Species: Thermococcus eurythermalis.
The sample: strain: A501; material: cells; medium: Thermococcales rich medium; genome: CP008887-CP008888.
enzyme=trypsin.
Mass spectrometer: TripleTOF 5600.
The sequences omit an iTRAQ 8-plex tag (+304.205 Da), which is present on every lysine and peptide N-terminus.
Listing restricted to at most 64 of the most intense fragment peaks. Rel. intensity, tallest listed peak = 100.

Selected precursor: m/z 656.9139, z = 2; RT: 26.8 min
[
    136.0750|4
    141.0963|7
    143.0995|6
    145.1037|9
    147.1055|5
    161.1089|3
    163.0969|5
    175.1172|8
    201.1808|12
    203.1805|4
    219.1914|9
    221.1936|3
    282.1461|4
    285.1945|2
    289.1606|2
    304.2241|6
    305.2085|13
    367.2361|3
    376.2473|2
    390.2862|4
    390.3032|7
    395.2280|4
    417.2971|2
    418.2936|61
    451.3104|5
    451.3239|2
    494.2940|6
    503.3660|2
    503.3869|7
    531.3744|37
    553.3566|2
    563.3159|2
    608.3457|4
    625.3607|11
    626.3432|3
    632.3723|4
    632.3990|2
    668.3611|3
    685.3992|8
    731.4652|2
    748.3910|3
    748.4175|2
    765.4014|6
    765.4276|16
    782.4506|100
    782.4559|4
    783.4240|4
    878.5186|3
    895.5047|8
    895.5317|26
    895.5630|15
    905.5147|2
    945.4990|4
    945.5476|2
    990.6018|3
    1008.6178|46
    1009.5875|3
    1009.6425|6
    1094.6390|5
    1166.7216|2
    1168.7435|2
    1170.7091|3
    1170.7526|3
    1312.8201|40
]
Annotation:
175.1172,y1
289.1606,y2
685.3992,y6
782.4506,y7
895.5317,y8
418.2936,b1
531.3744,b2
668.3611,y6-NH3
765.4276,y7-NH3
878.5186,y8-NH3
390.3032,a1
503.3869,a2
1312.8201,parent
282.1461,internal PPS
395.2280,internal IPPS
494.2940,internal PPSIV
305.2085,tag ion
Match: LIPPSIVNR, 0.98
Modified residues: only the fixed ones
Molecular formula: C53[13C]7H105N16[15N]O15
Error: -3.7 ppm
Matched intensity: 58%
Bonds covered: 5 of 8
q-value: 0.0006
Neutral mass: 1311.813 Da
Residues whose order the peaks leave open: P4-V7